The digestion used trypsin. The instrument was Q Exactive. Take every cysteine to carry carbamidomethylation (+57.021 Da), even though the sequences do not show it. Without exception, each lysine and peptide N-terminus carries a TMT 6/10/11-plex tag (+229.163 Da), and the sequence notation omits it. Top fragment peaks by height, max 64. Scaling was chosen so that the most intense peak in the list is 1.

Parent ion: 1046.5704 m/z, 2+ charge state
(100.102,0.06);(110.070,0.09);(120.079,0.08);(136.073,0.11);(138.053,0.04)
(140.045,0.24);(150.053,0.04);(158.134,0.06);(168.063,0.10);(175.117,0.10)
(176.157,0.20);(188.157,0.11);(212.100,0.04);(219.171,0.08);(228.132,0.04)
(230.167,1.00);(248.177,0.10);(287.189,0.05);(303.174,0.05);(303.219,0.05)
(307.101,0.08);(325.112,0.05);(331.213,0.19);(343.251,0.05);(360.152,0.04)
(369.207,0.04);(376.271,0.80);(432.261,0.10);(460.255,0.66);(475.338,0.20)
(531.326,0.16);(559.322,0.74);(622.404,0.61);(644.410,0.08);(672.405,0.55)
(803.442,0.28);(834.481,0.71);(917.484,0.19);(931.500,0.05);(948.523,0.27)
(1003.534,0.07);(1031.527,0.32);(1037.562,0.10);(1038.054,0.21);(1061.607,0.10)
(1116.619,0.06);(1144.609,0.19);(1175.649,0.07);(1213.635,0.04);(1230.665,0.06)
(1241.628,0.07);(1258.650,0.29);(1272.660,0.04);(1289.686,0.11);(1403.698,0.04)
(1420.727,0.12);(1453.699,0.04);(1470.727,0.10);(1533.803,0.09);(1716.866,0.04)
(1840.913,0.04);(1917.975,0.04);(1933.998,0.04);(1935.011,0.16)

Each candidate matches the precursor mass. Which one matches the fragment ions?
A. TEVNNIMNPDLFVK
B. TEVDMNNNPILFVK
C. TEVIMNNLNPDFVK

C, sequence TEVIMNNLNPDFVK. The number of matched b and y ions is 11 for A, 9 for B and 21 for C.

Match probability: 99%
Peak labels: {"120.079": "Imm-F", "212.100": "int NP", "228.132": "int NL", "230.167": "tag ion", "303.219": "a(1)", "331.213": "b(1)", "360.152": "int PDF", "376.271": "y(1)", "432.261": "a(2)", "460.255": "b(2)", "475.338": "y(2)", "531.326": "a(3)", "559.322": "b(3)", "622.404": "y(3)", "644.410": "a(4)", "672.405": "b(4)", "803.442": "b(5)", "834.481": "y(5)", "917.484": "b(6)", "931.500": "y(6)-NH3", "948.523": "y(6)", "1003.534": "a(7)", "1031.527": "b(7)", "1037.562": "precursor-H2O²⁺", "1038.054": "precursor-NH3²⁺", "1061.607": "y(7)", "1116.619": "a(8)", "1144.609": "b(8)", "1175.649": "y(8)", "1241.628": "b(9)-NH3", "1258.650": "b(9)", "1272.660": "y(9)-NH3", "1289.686": "y(9)", "1403.698": "y(10)-NH3", "1420.727": "y(10)", "1453.699": "b(11)-NH3", "1470.727": "b(11)", "1533.803": "y(11)", "1716.866": "b(13)"}